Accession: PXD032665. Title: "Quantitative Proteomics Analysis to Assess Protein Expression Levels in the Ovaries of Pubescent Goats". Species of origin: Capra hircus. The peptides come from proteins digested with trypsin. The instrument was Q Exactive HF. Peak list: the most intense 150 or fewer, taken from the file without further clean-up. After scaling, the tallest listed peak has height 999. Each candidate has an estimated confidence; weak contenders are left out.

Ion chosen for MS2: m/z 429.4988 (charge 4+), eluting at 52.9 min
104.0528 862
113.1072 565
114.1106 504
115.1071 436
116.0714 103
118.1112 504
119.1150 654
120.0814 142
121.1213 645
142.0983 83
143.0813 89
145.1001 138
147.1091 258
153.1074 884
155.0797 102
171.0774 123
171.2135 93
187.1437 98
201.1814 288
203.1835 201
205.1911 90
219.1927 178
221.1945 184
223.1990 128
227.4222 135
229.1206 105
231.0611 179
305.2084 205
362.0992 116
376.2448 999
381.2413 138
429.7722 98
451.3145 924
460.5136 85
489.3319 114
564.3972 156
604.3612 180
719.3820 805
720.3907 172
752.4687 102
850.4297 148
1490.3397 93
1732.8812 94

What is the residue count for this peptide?
Peptide length = 10 residues.

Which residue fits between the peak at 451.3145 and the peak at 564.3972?
Gap 113.0827: leucine or isoleucine (L/I), residue mass 113.0841.

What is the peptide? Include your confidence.
1. [iTRAQ8plex]-ALDDMISTLK[iTRAQ8plex] - confident

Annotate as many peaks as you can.
104.0528 (immonium M) | 113.1072 (reporter) | 114.1106 (reporter) | 115.1071 (reporter) | 118.1112 (reporter) | 119.1150 (reporter) | 121.1213 (reporter) | 231.0611 (int DD) | 305.2084 (whole tag) | 362.0992 (int DDM) | 376.2448 (b_1) | 451.3145 (y_1) | 489.3319 (b_2) | 564.3972 (y_2) | 604.3612 (b_3) | 719.3820 (b_4) | 720.3907 (b_4 isotope) | 752.4687 (y_4) | 850.4297 (b_5)

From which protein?
T-complex protein 1 subunit gamma (CCT3, A0A452E968), residues 129 to 138; the same sequence is also encoded elsewhere (other genes: 3).

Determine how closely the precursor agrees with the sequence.
Compared with the calculated m/z (429.5022), the error amounts to -7.9 ppm.

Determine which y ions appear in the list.
y1, y2 and y4.